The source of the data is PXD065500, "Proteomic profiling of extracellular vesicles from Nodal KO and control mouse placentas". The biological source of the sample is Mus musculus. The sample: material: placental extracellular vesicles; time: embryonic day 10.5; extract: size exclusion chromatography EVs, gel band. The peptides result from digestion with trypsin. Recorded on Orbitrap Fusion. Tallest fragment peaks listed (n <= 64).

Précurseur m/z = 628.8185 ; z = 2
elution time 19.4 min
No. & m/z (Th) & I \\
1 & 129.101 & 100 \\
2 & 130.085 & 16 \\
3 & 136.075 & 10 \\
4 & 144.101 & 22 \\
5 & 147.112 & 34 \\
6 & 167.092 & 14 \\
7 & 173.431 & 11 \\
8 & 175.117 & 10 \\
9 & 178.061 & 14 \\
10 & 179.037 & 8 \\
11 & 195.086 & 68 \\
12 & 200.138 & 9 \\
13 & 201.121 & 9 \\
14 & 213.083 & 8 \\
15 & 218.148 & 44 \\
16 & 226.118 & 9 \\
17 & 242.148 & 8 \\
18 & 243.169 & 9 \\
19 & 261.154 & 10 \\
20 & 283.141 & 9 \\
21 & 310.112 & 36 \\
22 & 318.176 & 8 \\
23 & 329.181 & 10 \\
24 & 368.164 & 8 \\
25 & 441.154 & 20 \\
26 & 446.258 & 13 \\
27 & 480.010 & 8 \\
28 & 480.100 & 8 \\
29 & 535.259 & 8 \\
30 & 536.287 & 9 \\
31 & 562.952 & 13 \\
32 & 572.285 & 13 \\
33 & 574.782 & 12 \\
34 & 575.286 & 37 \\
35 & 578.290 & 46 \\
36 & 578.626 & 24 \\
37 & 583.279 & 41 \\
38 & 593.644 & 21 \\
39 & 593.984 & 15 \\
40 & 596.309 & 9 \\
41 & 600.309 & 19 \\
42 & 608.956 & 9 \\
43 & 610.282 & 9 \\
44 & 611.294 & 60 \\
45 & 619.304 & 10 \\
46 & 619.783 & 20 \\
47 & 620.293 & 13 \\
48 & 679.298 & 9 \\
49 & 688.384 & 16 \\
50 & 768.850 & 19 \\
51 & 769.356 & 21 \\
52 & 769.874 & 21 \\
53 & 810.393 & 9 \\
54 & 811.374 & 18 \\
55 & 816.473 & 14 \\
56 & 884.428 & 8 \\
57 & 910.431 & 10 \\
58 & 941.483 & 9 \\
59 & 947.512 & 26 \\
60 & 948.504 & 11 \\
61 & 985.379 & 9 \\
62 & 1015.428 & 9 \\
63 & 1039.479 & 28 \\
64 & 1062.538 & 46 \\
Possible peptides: {"GHDMKIEVEAK": 0.99}
PTMs: none
Intensity explained: 48%
Bonds covered: 9 of 10
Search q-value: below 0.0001
Taxon: Mus musculus
Measured neutral mass: 1255.622 Da
Stretches of unproven order: I6-E7
Explained peaks:
129.101  y1-H2O
130.085  y1-NH3
147.112  y1
167.092  a2
195.086  b2
200.138  y2-H2O
201.121  y2-NH3
218.148  y2
310.112  b3
329.181  y3-H2O
441.154  b4
446.258  y4
600.309  y10++
620.293  precursor-NH3++
688.384  y6
811.374  b7
816.473  y7
910.431  b8
947.512  y8
948.504  y8 iso1
1039.479  b9
1062.538  y9